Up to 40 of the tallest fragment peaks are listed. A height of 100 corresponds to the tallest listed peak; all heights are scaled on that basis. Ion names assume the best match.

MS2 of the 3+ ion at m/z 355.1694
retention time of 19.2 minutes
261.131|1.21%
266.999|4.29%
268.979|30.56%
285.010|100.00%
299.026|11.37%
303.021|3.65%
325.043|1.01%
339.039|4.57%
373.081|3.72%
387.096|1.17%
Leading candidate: TAIM(ox)EKHSM
Confidence in the match: uncertain, 40%
Not ruled out: TAIMEKHSM(ox) (outside chance, 20%)
Observed mass: 1062.486 Da

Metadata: Organism(s): Homo sapiens. The sample: material: primary tumor tissue (rectum); clinical group: rectum adenocarcinoma; extract: HLA class I peptides (W6/32 immunoprecipitation). Protease digestion: not performed. Data acquired on Orbitrap Ascend.